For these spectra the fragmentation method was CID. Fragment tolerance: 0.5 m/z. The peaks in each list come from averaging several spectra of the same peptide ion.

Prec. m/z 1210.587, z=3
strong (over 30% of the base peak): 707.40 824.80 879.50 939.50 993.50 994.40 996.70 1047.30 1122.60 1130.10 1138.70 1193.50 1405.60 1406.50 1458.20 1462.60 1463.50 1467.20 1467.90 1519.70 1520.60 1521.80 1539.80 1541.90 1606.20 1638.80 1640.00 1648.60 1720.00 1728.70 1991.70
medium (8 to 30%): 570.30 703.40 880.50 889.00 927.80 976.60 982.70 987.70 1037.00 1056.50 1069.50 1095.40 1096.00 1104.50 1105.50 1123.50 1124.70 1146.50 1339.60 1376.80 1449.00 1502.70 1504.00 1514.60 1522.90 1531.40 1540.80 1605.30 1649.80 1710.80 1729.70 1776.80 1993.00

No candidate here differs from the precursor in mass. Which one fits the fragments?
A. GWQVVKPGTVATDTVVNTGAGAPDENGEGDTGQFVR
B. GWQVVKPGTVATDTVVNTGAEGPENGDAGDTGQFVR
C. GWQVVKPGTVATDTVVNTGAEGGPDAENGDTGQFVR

Candidate C. Matched b and y fragment ions: 24 for A, 25 for B and 27 for C.

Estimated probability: 0.99
Marked peaks: {"b5": 570.30, "y13++": 703.40, "y6": 707.40, "y8": 879.50, "y8 13C": 880.50, "y18++": 889.00, "b18++": 927.80, "y19++": 939.50, "b20-H2O++": 982.70, "y20-H2O++": 987.70, "y9": 993.50, "y9 13C": 994.40, "y20++": 996.70, "y21-H2O++": 1037.00, "b21++": 1056.50, "y22++": 1096.00, "y10-NH3 or b11-H2O": 1105.50, "y10": 1122.60, "y23++": 1146.50, "y11": 1193.50, "b13 or y27++": 1339.60, "y13": 1405.60, "y13 13C": 1406.50, "y14": 1462.60, "y14 13C": 1463.50, "y15-NH3": 1502.70, "b31-H2O++": 1504.00, "y15": 1519.70, "y15 13C": 1520.60, "b15": 1539.80, "b15 13C": 1540.80, "b33++": 1605.30, "b16": 1638.80, "b16 13C": 1640.00, "y16": 1648.60, "b35++": 1728.70, "y18": 1776.80, "y20": 1991.70}